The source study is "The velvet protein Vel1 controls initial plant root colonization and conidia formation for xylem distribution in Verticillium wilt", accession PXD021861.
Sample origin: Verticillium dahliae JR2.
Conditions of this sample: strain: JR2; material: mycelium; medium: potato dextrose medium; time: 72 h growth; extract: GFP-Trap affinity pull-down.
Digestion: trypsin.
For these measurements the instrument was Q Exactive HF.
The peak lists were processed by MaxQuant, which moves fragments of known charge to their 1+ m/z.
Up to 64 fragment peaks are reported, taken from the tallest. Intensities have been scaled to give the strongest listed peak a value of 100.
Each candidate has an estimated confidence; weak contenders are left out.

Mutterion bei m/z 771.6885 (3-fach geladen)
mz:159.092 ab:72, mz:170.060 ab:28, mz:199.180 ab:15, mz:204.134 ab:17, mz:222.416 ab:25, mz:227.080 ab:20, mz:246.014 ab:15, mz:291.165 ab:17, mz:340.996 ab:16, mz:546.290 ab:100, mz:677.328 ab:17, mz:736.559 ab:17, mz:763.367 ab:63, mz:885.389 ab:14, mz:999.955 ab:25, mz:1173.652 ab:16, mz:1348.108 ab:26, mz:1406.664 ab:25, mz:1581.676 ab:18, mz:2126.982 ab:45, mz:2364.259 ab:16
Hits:
#1 WGATQEVVRDESDYMPASSGK | 90%
Modified residues: none; Theoretical neutral mass: 2312.0379 Da; Error: +2.5 ppm; Intensity explained: 51%; Cleavages seen: 7 of 20; Source protein: Hyaluronan/mRNA-binding protein domain-containing protein (BJF96_g4464, A0A2J8E6J3); Location: 205-225
Marked peaks:
mz:159.092 ab:72 = Imm-W, mz:170.060 ab:28 = none, mz:199.180 ab:15 = none, mz:204.134 ab:17 = y_2, mz:222.416 ab:25 = none, mz:227.080 ab:20 = none, mz:246.014 ab:15 = none, mz:291.165 ab:17 = y_3, mz:340.996 ab:16 = none, mz:546.290 ab:100 = y_6, mz:677.328 ab:17 = y_7, mz:736.559 ab:17 = none, mz:763.367 ab:63 = none, mz:885.389 ab:14 = y_16^2+, mz:999.955 ab:25 = y_18^2+, mz:1173.652 ab:16 = none, mz:1348.108 ab:26 = none, mz:1406.664 ab:25 = none, mz:1581.676 ab:18 = none, mz:2126.982 ab:45 = y_20, mz:2364.259 ab:16 = none